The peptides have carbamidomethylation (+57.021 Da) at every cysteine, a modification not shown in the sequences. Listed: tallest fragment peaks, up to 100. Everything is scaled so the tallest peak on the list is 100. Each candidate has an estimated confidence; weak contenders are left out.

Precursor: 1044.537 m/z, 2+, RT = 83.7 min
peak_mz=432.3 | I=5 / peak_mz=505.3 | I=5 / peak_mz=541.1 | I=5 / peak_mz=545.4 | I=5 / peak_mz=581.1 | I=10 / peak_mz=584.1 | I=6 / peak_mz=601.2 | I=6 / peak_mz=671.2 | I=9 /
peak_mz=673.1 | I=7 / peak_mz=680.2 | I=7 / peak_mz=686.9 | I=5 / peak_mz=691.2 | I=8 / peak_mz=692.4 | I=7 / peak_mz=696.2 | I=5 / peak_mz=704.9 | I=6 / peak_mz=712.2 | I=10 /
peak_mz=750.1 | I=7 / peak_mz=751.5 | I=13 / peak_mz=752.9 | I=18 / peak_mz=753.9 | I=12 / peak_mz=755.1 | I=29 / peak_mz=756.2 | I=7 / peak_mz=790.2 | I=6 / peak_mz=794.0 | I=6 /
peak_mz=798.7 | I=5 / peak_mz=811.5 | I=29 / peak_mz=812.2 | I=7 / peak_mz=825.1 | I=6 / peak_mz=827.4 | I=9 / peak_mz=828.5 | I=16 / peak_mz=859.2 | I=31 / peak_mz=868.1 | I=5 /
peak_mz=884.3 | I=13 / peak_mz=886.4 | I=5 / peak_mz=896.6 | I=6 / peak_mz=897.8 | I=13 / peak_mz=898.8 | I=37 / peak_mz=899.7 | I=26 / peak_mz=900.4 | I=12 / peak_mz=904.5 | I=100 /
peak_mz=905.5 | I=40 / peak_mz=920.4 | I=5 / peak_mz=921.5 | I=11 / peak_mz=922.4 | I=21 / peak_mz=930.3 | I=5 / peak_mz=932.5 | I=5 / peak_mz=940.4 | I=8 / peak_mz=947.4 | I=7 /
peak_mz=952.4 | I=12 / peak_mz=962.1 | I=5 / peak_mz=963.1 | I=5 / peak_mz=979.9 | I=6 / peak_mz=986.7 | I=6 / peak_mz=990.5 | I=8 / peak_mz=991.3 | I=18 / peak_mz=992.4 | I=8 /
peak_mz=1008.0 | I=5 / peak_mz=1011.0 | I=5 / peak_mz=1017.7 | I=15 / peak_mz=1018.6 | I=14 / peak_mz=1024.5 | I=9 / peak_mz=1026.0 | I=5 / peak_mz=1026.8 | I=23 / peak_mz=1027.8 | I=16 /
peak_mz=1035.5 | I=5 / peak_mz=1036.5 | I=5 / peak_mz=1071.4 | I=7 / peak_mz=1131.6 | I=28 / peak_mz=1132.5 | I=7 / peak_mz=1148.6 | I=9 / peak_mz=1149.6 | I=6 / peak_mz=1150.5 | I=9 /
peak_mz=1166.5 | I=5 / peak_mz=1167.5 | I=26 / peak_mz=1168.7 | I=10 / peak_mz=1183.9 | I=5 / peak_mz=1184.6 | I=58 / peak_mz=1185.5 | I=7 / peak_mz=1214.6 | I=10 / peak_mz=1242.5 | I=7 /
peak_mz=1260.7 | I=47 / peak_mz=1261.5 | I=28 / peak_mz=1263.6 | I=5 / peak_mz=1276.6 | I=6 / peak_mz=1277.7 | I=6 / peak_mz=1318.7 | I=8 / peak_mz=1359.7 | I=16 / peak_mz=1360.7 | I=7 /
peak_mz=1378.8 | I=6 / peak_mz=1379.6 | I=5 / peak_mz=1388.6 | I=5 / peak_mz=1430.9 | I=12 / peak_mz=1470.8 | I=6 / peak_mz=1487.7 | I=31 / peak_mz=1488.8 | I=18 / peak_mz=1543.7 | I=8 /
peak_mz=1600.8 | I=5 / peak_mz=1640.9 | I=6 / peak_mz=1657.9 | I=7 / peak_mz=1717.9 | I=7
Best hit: MLNEIGAVENIPDFIEGVK (prob. 99%)
Mods: none | Monoisotopic mass: 2087.0609 Da | Bond coverage: 12 of 18 | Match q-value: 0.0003 | Order not fixed by the main ion series: M1-L2, N3-E4, P12-D13, E16-K19
Fragment assignments:
- y4, 432.3
- y5, 545.4
- b5, 601.2
- y6, 692.4
- b8-NH3, 811.5
- b8, 828.5
- y8-H2O, 886.4
- y8, 904.5
- y8 iso1, 905.5
- y17^2, 922.4
- b9-NH3, 940.4
- y9, 1017.7
- b10, 1071.4
- y10, 1131.6
- y10 iso1, 1132.5
- b11-H2O, 1166.5
- b11-NH3, 1167.5
- b11, 1184.6
- b11 iso1, 1185.5
- y11, 1260.7
- y11 iso1, 1261.5
- b12-H2O, 1263.6
- y12, 1359.7
- y12 iso1, 1360.7
- b13-H2O, 1378.8
- y13, 1430.9
- y14-NH3, 1470.8
- y14, 1487.7
- y14 iso1, 1488.8
- b14, 1543.7
- y15, 1600.8

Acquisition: The digesting enzyme was trypsin. Precursors were fragmented using CID. The fragment scans are low resolution (about ±0.5 m/z).